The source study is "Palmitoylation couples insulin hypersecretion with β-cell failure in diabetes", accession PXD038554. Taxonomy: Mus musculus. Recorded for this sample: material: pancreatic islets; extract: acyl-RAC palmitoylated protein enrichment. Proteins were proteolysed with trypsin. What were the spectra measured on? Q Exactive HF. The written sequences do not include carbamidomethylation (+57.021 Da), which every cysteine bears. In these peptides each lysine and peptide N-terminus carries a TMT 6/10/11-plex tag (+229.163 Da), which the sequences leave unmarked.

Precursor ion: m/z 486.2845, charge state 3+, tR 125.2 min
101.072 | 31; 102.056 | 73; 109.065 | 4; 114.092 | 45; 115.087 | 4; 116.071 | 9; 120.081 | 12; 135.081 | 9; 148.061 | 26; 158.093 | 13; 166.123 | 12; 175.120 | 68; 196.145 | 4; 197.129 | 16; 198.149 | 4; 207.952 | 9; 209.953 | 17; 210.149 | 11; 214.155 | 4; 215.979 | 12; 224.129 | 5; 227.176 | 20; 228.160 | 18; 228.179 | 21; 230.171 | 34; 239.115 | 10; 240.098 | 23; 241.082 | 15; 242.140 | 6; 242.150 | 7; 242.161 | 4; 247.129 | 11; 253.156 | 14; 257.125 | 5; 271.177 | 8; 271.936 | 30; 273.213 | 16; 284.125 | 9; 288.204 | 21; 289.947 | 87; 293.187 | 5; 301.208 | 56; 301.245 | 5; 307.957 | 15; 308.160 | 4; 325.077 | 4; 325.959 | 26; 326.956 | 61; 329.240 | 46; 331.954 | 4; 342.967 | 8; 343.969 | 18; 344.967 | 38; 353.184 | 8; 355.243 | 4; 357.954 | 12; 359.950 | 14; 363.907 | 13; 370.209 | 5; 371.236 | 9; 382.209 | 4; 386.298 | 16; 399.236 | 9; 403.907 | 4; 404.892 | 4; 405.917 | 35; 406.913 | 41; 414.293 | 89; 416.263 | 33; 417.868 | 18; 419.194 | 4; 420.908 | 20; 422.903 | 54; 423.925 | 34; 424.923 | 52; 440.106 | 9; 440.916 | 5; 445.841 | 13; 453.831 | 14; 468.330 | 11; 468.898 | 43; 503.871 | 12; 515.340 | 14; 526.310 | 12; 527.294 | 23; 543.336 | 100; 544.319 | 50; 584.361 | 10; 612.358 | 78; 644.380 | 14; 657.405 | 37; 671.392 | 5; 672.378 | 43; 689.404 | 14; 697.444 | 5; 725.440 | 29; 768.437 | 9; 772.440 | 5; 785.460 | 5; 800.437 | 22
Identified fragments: 175.120: y1, 288.204: y2, 416.263: y3, 544.319: y4, 657.405: y5, 785.460: y6, 301.208: b1, 414.293: b2, 543.336: b3, 672.378: b4, 800.437: b5, 158.093: y1-NH3, 271.177: y2-NH3, 399.236: y3-NH3, 526.310: y4-H2O, 527.294: y4-NH3, 768.437: y6-NH3, 273.213: a1, 386.298: a2, 515.340: a3, 644.380: a4, 772.440: a5, 370.209: int QLQ, 101.072: immonium Q, 102.056: immonium E, 230.171: tag ion
Assignment: ALEEQLQQIR
Confidence: confident, 99%
Modified residues: only the fixed ones
Molecular formula: C60[13C]4H110N17[15N]O20
Theoretical neutral mass: 1455.8248 Da
Precursor error: +4.7 ppm
Bonds covered: 9 of 9
Measured neutral mass: 1455.832 Da
Cleavage: one end was not made by the enzyme
Order taken from the database: none